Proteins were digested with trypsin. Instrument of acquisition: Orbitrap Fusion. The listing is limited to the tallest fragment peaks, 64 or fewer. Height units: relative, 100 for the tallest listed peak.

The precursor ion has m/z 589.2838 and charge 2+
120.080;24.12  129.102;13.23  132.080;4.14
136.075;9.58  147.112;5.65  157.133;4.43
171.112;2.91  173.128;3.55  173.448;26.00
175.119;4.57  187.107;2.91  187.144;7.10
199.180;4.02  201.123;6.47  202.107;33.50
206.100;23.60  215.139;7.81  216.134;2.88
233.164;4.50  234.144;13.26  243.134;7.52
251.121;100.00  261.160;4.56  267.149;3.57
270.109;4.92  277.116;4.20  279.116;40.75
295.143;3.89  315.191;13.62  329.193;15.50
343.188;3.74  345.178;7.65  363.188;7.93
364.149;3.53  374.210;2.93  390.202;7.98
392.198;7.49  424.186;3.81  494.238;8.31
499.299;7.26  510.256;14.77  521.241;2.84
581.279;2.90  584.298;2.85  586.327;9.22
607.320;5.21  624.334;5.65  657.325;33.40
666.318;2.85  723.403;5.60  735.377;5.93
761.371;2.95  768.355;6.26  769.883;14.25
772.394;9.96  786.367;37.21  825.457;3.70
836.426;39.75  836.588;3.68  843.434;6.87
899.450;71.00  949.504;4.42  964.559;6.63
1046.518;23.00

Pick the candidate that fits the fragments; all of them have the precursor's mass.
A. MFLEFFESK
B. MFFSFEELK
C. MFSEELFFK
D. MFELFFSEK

The peptide is MFLEFFESK (A). Matched ions (b and y): 11 for A, 4 for B, 4 for C and 8 for D.

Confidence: confident, 99%
Marked peaks:
120.080 → immonium F
129.102 → y1-H2O
147.112 → y1
215.139 → int. LE-CO
216.134 → y2-H2O
233.164 → int. FL-CO
234.144 → y2
243.134 → int. LE
251.121 → a2
261.160 → int. FL
267.149 → int. FF-CO
277.116 → int. EF
279.116 → b2
295.143 → int. FF
345.178 → y3-H2O
363.188 → y3
364.149 → int. FES
390.202 → int. FLE
392.198 → b3
424.186 → int. EFF
510.256 → y4
521.241 → b4
657.325 → y5
768.355 → y6-H2O
786.367 → y6
899.450 → y7
1046.518 → y8